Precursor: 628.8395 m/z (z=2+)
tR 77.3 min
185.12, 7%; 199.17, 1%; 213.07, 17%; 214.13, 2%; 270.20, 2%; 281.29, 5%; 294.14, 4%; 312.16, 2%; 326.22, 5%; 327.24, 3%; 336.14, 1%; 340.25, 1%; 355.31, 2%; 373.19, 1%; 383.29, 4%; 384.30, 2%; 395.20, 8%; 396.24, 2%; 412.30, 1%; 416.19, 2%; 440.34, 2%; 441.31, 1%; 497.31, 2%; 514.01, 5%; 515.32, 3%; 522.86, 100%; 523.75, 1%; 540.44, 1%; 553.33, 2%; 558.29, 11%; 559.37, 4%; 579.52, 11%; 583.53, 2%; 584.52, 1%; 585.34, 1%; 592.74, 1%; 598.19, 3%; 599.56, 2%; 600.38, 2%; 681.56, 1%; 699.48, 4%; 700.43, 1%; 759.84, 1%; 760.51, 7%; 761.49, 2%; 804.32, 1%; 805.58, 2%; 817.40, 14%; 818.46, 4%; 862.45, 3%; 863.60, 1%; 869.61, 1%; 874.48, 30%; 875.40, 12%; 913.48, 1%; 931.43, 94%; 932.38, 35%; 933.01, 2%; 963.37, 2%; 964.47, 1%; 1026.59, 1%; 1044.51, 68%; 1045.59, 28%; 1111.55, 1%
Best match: VLIGGGMAYTFK (confidence 99%)
Mods: none
Formula: C59H93N13O15S
Calculated mass: 1255.6635 Da
Bonds covered: 9 of 11
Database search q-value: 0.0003
Observed mass: 1255.664 Da
Annotation:
  185.12 a2
  213.07 b2
  294.14 y2
  326.22 b3
  355.31 a4
  383.29 b4
  395.20 y3
  396.24 y3 isotope
  497.31 b6
  522.86 y10 2+
  558.29 y4
  559.37 y4 isotope
  579.52 y11 2+
  699.48 b8
  700.43 b8 isotope
  760.51 y6
  761.49 y6 isotope
  817.40 y7
  818.46 y7 isotope
  862.45 b9
  863.60 b9 isotope
  874.48 y8
  875.40 y8 isotope
  931.43 y9
  932.38 y9 isotope
  963.37 b10
  964.47 b10 isotope
  1044.51 y10
  1045.59 y10 isotope

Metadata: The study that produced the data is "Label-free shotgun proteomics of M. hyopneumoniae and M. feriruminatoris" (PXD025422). Species listed for the study: Mesomycoplasma hyopneumoniae 232 and Mycoplasma feriruminatoris. Conditions of this sample: strain: 232; material: cells; medium: Hayflick medium without glucose with 0.5% sodium pyruvate; time: 48 h growth. Enzymatic digestion was performed using trypsin. Mass spectrometer LTQ Orbitrap Velos, fragmentation CID. Fragment tolerance: 0.5 m/z.